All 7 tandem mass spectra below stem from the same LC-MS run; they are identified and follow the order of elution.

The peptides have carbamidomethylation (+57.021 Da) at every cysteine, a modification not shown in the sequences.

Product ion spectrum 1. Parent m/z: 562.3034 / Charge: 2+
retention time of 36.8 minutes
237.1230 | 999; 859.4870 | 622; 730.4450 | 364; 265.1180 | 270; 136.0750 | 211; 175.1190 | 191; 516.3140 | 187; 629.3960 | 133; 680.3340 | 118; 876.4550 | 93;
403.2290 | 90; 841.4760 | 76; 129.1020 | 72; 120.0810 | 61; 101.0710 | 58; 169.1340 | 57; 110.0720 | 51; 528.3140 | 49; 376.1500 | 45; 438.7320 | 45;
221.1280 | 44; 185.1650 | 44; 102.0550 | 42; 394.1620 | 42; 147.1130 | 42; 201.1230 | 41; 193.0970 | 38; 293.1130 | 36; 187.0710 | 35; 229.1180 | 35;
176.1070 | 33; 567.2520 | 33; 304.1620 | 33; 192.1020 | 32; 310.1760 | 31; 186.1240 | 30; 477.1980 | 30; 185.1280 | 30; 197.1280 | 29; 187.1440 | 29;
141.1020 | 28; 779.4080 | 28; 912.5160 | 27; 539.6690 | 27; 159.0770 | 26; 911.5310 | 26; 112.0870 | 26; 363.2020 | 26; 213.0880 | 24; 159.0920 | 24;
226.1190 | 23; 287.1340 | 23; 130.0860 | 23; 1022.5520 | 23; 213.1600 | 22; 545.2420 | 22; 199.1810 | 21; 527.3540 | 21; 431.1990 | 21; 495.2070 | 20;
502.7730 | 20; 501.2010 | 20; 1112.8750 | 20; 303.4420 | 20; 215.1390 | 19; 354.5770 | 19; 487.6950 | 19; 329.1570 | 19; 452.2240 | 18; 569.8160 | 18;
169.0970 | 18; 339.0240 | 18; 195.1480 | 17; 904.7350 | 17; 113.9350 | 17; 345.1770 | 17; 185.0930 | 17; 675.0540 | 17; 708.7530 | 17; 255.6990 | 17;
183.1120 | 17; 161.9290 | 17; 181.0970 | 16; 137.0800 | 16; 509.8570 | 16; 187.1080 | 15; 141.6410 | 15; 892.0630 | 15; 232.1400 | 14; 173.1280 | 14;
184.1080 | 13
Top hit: TYETILVER (confidence 0.99)
PTMs: none; Theoretical neutral mass: 1122.5921 Da; Protein: Probable enoyl-CoA hydratase EchA8 (echA8, P9WNN9); Species: Mycobacterium tuberculosis; Stretches of unproven order: none
Matched peaks:
* 237.1230 = a2
* 859.4870 = y7
* 730.4450 = y6
* 265.1180 = b2
* 136.0750 = Imm-Y
* 175.1190 = y1
* 516.3140 = y4
* 629.3960 = y5
* 403.2290 = y3
* 841.4760 = y7-H2O
* 376.1500 = b3-H2O
* 185.1650 = int(LV-CO)
* 102.0550 = Imm-E
* 394.1620 = b3
* 201.1230 = int(VE-CO)
* 293.1130 = int(YE)
* 229.1180 = int(VE)
* 304.1620 = y2
* 477.1980 = b4-H2O
* 197.1280 = int(TI-H2O)
* 187.1440 = int(TI-CO)
* 112.0870 = Imm-R-NH3
* 287.1340 = y2-NH3
* 1022.5520 = y8
* 213.1600 = int(LV)
* 495.2070 = b4
* 502.7730 = y8-H2O^2
* 215.1390 = int(TI)
* 137.0800 = Imm-Y isotope

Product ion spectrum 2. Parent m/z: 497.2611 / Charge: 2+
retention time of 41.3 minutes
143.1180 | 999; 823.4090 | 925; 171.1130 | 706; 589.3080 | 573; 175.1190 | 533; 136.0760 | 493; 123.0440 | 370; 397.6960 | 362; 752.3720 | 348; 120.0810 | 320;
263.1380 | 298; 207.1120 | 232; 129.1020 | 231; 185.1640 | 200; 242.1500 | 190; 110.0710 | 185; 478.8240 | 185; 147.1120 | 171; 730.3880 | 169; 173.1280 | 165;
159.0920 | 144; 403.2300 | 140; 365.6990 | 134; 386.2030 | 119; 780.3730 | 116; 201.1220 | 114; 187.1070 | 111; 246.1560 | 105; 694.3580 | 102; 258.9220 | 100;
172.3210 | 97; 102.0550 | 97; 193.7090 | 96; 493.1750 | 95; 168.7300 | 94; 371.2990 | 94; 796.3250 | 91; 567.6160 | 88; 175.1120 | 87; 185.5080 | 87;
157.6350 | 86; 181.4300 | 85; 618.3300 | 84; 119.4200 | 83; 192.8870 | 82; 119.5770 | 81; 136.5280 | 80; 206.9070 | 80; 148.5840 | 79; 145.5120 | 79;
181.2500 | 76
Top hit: AVAYWLDR (confidence 0.98)
PTMs: none; Theoretical neutral mass: 992.5080 Da; Stretches of unproven order: A1-V2, L6-D7
Matched peaks:
* 143.1180 = a2
* 823.4090 = y6
* 171.1130 = b2
* 589.3080 = y4
* 175.1190 = y1
* 136.0760 = Imm-Y
* 752.3720 = y5
* 242.1500 = b3
* 159.0920 = Imm-W
* 403.2300 = y3
* 386.2030 = y3-NH3

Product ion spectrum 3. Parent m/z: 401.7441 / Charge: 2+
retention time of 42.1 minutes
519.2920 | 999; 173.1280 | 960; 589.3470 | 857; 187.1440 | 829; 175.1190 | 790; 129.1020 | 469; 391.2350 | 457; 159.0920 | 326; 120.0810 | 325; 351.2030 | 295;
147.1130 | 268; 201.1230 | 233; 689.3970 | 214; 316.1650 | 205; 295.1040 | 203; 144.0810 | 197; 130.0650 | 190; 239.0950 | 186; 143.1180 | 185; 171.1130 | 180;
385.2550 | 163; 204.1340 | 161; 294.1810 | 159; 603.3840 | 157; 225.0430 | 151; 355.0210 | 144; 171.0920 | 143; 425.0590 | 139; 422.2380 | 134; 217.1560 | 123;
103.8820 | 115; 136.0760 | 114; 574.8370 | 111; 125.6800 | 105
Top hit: IGIPAFGK (confidence 0.99)
PTMs: none; Theoretical neutral mass: 801.4749 Da; Protein: Uncharacterized protein Rv2102 (Rv2102, O53500); Species: Mycobacterium tuberculosis; Stretches of unproven order: none
Matched peaks:
* 519.2920 = y5
* 129.1020 = y1-H2O
* 120.0810 = Imm-F
* 351.2030 = y3
* 147.1130 = y1
* 689.3970 = y7
* 316.1650 = int(PAF)
* 143.1180 = a2
* 171.1130 = b2
* 204.1340 = y2
* 422.2380 = y4

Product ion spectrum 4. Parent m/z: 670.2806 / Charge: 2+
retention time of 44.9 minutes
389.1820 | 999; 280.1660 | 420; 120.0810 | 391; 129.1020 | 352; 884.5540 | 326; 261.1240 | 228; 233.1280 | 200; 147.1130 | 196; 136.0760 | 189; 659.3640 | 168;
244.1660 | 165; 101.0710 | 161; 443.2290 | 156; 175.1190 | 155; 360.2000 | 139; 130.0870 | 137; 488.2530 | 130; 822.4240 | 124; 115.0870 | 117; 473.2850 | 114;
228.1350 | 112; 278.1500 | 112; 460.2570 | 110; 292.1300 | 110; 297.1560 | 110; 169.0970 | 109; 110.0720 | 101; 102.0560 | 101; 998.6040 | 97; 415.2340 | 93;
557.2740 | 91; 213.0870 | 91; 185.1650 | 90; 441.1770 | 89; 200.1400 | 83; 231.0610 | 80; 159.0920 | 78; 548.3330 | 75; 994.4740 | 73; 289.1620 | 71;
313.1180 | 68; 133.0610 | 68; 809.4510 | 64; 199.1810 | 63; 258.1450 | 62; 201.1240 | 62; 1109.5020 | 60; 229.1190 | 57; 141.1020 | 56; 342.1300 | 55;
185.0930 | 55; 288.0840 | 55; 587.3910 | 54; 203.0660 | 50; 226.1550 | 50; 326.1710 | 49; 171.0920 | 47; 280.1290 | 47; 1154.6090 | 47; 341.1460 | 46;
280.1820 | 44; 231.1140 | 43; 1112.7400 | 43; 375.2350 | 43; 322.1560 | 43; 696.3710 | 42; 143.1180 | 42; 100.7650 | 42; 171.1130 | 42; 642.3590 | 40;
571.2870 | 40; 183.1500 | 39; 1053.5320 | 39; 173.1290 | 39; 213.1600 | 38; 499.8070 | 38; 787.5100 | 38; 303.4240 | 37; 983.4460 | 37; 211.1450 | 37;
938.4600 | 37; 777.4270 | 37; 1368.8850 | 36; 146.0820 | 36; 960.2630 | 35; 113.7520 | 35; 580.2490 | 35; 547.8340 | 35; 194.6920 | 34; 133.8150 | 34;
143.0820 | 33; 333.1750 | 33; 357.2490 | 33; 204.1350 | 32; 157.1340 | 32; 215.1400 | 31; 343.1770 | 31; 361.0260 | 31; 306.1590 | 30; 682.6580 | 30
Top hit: DDDGDYWLAGGR (confidence 0.90)
PTMs: none; Theoretical neutral mass: 1338.5477 Da; Protein: Possible bifunctional enzyme long-chain acyl-CoA synthase and lipase (Rv1683, O33185); Species: Mycobacterium tuberculosis; Stretches of unproven order: G4-D5
Matched peaks:
* 136.0760 = Imm-Y
* 659.3640 = y6
* 175.1190 = y1
* 360.2000 = y4
* 822.4240 = y7
* 473.2850 = y5
* 231.0610 = b2
* 159.0920 = Imm-W
* 994.4740 = y9
* 289.1620 = y3
* 1109.5020 = y10
* 203.0660 = a2
Apparently also in the isolation window: DPENPTVVLTVR (2+), giving b2 213.0870, b3 342.1300, y3 375.2350, y5 587.3910, y8 884.5540, y9 998.6040

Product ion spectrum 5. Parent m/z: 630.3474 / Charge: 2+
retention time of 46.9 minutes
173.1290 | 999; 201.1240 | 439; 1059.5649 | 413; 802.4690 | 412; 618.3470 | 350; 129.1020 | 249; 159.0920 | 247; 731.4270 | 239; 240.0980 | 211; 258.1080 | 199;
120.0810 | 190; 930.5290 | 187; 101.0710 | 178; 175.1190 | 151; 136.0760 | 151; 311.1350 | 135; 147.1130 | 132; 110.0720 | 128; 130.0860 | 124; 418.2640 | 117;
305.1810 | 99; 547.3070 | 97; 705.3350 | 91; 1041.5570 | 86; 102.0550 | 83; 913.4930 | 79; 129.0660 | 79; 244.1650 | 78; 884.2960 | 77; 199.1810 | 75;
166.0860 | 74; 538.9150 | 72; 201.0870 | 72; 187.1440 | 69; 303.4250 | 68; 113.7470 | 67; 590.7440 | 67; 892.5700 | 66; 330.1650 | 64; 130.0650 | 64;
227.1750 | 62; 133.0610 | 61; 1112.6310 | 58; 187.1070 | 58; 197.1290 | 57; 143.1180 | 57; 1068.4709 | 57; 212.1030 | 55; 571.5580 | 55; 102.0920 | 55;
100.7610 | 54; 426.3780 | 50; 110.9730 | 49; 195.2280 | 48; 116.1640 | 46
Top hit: TVEQAIAELSAK (confidence 0.99)
PTMs: none; Theoretical neutral mass: 1258.6769 Da; Protein: Elongation factor Ts (tsf, P9WNM1); Species: Mycobacterium tuberculosis; Stretches of unproven order: T1-V2, S10-A11
Matched peaks:
* 173.1290 = a2
* 201.1240 = b2
* 1059.5649 = y10
* 802.4690 = y8
* 618.3470 = y6
* 129.1020 = y1-H2O
* 731.4270 = y7
* 240.0980 = int(EQ-H2O)
* 258.1080 = int(EQ)
* 930.5290 = y9
* 101.0710 = Imm-Q
* 147.1130 = y1
* 130.0860 = y1-NH3
* 418.2640 = y4
* 305.1810 = y3
* 547.3070 = y5
* 1041.5570 = y10-H2O
* 102.0550 = Imm-E
* 913.4930 = y9-NH3
* 201.0870 = int(AE)
* 330.1650 = b3

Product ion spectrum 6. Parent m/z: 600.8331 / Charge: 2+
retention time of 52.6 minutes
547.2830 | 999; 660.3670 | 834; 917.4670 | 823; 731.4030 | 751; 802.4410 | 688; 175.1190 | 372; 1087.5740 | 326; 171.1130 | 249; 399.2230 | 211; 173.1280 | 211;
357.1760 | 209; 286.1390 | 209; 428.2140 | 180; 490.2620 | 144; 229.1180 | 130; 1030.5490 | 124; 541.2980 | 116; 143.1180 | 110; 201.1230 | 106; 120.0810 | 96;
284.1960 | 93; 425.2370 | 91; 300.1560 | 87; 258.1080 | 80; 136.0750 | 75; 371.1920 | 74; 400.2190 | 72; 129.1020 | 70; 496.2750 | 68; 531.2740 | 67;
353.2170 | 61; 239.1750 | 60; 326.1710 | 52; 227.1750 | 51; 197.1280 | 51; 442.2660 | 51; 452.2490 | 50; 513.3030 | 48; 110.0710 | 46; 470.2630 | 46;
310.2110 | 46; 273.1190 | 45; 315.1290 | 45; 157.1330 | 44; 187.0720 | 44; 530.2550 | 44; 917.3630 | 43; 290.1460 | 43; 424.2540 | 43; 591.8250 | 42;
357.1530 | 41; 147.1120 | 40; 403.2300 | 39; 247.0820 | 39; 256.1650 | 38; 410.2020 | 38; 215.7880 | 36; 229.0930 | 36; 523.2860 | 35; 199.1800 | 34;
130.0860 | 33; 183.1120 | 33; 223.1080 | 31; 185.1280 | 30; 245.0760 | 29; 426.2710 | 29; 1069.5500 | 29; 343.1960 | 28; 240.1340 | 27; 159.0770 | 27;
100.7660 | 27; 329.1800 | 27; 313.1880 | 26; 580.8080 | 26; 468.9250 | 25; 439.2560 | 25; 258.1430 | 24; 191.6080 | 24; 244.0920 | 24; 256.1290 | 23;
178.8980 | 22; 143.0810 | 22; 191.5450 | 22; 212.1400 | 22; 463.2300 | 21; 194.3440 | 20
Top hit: LGLDAALGSIDR (confidence 0.99)
PTMs: none; Theoretical neutral mass: 1199.6510 Da; Protein: Probable acetyl-CoA acyltransferase FadA2 (3-ketoacyl-CoA thiolase) (Beta-ketothiolase) (fadA2, O86361); Species: Mycobacterium tuberculosis; Stretches of unproven order: none
Matched peaks:
* 547.2830 = y5
* 660.3670 = y6
* 917.4670 = y9
* 731.4030 = y7
* 802.4410 = y8
* 175.1190 = y1
* 1087.5740 = y11
* 171.1130 = b2
* 399.2230 = b4
* 173.1280 = int(SI-CO)
* 357.1760 = int(GLDA)
* 286.1390 = int(GLD)
* 490.2620 = y4
* 229.1180 = int(LD)
* 1030.5490 = y10
* 541.2980 = b6
* 143.1180 = a2
* 201.1230 = int(SI)
* 284.1960 = b3
* 300.1560 = int(LDA)
* 258.1080 = int(DAA)
* 371.1920 = int(LDAA)
* 442.2660 = a5
* 452.2490 = b5-H2O
* 513.3030 = a6
* 470.2630 = b5
* 273.1190 = y2-NH3
* 157.1330 = int(AL-CO)
* 187.0720 = int(DA)
* 530.2550 = y5-NH3
* 290.1460 = y2
* 591.8250 = prec-H2O^2
* 403.2300 = y3
* 256.1650 = int(AAL)
* 523.2860 = b6-H2O
* 183.1120 = int(SI-H2O)
* 185.1280 = int(AL)
* 240.1340 = int(LGS-H2O)
* 159.0770 = int(DA-CO)
* 329.1800 = int(ALGS)
* 313.1880 = int(AALG)
* 258.1430 = int(LGS)
* 143.0810 = int(AA)

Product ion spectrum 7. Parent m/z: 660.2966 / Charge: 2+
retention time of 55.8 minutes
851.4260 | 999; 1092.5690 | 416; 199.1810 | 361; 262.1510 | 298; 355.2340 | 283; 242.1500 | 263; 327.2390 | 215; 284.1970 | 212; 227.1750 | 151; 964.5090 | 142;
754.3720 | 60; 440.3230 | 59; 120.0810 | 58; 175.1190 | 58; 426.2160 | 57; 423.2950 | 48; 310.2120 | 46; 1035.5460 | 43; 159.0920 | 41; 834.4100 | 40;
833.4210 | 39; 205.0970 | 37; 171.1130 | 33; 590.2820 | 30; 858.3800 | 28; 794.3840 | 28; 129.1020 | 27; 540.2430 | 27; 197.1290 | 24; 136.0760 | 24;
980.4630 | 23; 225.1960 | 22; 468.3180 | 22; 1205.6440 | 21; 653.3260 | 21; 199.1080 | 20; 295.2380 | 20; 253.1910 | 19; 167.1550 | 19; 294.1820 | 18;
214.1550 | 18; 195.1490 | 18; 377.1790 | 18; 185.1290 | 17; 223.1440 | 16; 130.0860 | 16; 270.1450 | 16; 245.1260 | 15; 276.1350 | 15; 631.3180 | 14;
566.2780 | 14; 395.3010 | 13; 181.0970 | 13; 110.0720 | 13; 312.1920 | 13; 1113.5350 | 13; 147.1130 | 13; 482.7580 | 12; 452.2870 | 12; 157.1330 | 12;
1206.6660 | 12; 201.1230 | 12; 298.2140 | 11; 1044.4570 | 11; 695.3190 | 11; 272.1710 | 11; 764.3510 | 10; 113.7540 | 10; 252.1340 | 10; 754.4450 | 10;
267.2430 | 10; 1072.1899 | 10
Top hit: FGAWYEM[+15.9949]FPR (confidence 0.90)
PTMs: oxidation on M7; Theoretical neutral mass: 1318.5805 Da; Protein: Alpha-1,4-glucan:maltose-1-phosphate maltosyltransferase (glgE, P9WQ17); Species: Mycobacterium tuberculosis; Stretches of unproven order: F1-G2, M7-F8
Matched peaks:
* 120.0810 = Imm-F
* 175.1190 = y1
* 159.0920 = Imm-W
* 205.0970 = b2
* 858.3800 = y6
* 794.3840 = y6-CH4SO
* 136.0760 = Imm-Y
* 980.4630 = y7-CH4SO
* 276.1350 = b3
* 631.3180 = y5-CH4SO
* 566.2780 = y4
* 1044.4570 = y7
* 695.3190 = y5
* 272.1710 = y2
Apparently also in the isolation window: LLGALPTLYDSR (2+), giving b2 227.1750, y2 262.1510, b3 284.1970, b4 355.2340, y3 377.1790, b5 468.3180, y4 540.2430, y5 653.3260, y6 754.3720, y7 851.4260, y8 964.5090, y9 1035.5460, y10 1092.5690, y11 1205.6440

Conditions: The study covers Homo sapiens and Mycobacterium tuberculosis H37Rv. Proof-of-concept study testing whether pulmonary tuberculosis can be diagnosed from exhaled breath condensate (EBC) by detecting Mycobacterium tuberculosis lipids, lipoarabinomannan and proteins. Label-free proteomics compared individual EBCs from smear-positive adult TB patients and culture- or smear-positive children with healthy adults, healthy children and adults with bacterial pneumonia, and followed some children during anti-TB treatment. enzyme=trypsin. For these measurements the instrument was Q Exactive HF-X.